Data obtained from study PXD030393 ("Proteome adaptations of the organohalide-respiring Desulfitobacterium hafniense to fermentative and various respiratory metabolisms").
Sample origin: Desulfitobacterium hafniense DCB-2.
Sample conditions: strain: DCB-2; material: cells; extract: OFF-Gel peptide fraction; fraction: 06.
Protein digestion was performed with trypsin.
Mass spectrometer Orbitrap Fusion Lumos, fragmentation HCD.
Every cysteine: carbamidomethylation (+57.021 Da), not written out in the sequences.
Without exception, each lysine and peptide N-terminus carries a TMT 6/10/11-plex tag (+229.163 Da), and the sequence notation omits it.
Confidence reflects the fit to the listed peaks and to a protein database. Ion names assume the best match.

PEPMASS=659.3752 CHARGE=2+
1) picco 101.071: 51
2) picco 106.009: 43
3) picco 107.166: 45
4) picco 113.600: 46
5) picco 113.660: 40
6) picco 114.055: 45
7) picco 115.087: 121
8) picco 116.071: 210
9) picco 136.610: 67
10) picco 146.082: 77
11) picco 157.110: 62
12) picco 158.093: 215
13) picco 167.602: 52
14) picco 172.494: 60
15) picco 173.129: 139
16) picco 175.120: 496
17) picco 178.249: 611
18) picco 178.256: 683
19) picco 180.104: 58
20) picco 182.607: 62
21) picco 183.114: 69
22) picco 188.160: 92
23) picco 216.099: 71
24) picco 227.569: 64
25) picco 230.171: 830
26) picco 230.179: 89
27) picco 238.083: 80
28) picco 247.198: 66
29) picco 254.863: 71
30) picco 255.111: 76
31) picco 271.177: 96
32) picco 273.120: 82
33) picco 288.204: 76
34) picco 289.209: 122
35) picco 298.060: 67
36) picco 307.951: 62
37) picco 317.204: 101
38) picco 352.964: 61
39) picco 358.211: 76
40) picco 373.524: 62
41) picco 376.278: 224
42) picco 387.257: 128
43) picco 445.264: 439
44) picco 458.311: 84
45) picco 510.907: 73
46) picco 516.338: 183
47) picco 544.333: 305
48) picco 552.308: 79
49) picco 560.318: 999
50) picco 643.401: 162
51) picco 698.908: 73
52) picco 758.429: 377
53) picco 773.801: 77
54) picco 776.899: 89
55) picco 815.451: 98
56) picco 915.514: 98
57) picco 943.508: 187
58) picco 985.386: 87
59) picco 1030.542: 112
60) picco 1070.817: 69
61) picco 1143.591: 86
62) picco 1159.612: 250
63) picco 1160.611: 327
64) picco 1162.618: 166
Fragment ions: y1 (175.120), y2 (288.204), y5 (560.318), b1 (317.204), b2 (445.264), b3 (544.333), b4 (643.401), b5 (758.429), b6 (815.451), b7 (943.508), b8 (1030.542), y1-H2O (157.110), y1-NH3 (158.093), y2-NH3 (271.177), y3-NH3 (358.211), a1 (289.209), a3 (516.338), a7 (915.514), internal GQS-H2O (255.111), internal GQS (273.120), immonium Q (101.071), cleaved tag (230.171)
Peptide: SQVVDGQSIR
Posterior probability: 99%
Formula: C52[13C]4H97N16[15N]O19 | Calculated monoisotopic mass: 1316.7251 Da | Intensity explained: 51% | Bonds covered: 9 of 9 | Protein: Methyltransferase FkbM family (Dhaf_4174, B8FTU0) | Position in protein: 121-130 | Neutral mass: 1316.736 Da | Specificity: one end was not made by the enzyme | Stretches of unproven order: none